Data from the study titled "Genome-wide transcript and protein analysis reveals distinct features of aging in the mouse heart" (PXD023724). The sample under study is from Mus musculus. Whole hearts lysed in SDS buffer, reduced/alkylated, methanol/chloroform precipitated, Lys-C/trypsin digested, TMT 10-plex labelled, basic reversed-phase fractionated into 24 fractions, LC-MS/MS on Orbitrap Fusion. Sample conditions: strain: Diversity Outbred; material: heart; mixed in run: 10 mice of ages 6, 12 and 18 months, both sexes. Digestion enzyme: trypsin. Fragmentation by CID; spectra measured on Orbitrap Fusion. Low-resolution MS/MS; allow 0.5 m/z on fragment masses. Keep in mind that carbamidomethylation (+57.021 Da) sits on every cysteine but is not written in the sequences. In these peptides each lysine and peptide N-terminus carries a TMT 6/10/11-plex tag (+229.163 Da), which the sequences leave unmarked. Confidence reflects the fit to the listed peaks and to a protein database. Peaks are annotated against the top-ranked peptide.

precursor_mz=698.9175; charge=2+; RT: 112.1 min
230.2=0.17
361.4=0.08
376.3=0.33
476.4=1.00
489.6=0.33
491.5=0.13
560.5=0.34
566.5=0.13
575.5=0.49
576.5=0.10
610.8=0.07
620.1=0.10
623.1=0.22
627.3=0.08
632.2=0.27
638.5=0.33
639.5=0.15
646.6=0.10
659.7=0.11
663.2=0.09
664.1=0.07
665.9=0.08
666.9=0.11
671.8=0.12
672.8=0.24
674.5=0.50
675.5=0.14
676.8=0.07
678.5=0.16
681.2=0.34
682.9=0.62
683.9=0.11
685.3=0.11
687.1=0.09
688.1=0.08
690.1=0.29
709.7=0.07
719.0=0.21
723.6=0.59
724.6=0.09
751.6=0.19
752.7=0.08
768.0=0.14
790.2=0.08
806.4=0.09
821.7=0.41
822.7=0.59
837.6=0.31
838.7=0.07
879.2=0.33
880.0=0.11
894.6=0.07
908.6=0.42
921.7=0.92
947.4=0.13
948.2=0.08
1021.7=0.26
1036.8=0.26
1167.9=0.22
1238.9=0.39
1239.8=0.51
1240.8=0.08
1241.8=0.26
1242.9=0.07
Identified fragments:
376.3: y1
489.6: y2
560.5: y3
723.6: y4
822.7: y5
921.7: y6
1036.8: y7
361.4: b1
476.4: b2
575.5: b3
674.5: b4
837.6: b5
908.6: b6
1021.7: b7
690.1: precursor-18^2+
576.5: b3 iso1
675.5: b4 iso1
724.6: y4 iso1
838.7: b5 iso1
ID: MDVVYALK
Posterior probability: 0.99
Molecular formula: C59[13C]8H111N11[15N]2O16S | Monoisotopic mass: 1395.8202 Da | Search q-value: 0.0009 | Precursor neutral mass: 1395.820 Da | Order not shown by the fragments: none